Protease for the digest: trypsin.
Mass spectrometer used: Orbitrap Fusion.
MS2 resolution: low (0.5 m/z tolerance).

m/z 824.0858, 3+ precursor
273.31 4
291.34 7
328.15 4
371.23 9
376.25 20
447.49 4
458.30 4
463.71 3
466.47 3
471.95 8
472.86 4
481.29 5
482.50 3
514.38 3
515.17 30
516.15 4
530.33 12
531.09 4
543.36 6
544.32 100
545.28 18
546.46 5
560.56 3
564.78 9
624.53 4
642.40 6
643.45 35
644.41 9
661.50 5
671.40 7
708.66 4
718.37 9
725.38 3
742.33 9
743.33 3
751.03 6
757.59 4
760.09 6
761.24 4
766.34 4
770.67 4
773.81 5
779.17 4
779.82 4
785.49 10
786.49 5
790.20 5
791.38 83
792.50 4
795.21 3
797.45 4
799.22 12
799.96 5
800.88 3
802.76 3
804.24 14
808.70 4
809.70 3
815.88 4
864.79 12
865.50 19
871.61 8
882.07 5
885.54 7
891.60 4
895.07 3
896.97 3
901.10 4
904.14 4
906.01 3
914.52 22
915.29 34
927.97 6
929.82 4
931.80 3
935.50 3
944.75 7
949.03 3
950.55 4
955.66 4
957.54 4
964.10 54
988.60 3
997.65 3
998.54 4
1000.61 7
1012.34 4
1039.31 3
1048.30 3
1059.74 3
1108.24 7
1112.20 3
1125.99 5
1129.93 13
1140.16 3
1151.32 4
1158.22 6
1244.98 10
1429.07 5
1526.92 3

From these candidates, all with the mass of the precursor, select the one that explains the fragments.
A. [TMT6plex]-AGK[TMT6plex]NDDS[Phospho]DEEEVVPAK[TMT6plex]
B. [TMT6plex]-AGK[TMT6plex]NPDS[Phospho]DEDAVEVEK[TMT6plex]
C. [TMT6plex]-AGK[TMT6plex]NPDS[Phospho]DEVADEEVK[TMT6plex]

Answer: A

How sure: almost certain
Fragment assignments: 376.25 (y1), 530.33 (b6^2+), 544.32 (y3), 545.28 (y3 iso1), 564.78 (b7-H3PO4^2+), 643.45 (y4), 644.41 (y4 iso1), 671.40 (b8^2+), 718.37 (y15-H2O^3+ or y15-NH3^3+), 742.33 (y5), 743.33 (y5 iso1), 791.38 (precursor-H3PO4^3+), 815.88 (b11-H3PO4^2+), 864.79 (b11^2+), 871.61 (y6), 914.52 (b12^2+), 915.29 (b13-H3PO4^2+), 964.10 (b13^2+), 1000.61 (y7), 1059.74 (b6), 1129.93 (y8)